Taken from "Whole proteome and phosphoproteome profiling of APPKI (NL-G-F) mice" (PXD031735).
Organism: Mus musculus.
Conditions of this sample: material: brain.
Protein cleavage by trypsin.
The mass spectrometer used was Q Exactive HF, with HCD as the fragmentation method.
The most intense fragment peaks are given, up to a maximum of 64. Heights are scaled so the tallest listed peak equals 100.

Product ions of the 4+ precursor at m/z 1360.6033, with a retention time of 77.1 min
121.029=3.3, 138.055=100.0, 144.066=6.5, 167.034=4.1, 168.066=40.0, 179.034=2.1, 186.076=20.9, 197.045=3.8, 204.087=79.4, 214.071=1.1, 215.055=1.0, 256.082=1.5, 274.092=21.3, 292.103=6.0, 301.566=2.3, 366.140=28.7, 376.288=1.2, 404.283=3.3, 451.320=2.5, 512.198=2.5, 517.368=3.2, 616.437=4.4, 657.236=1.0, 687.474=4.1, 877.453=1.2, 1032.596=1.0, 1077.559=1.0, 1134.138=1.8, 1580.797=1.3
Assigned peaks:
y1 +K[TMTpro]	451.320
b1 +[TMTpro]-V	404.283
b2 +L	517.368
b3 +V	616.437
b4 +A	687.474
a1	376.288
oxonium HexNAc fragment	138.055
oxonium HexNAc fragment	144.066
oxonium HexNAc-2H2O	168.066
oxonium HexNAc-H2O	186.076
oxonium HexNAc	204.087
oxonium NeuAc-H2O	274.092
oxonium NeuAc	292.103
oxonium HexHexNAc	366.140
oxonium HexHexNAcFuc	512.198
oxonium HexHexNAcNeuAc	657.236
Y0++	1032.596
Y1++	1134.138
Ranking:
- [TMTpro]-VLVAPPSEEANTTK[TMTpro] with an N-glycan of about 3373 Da, composition not settled, taking the precursor as the M+2 isotope peak 0.90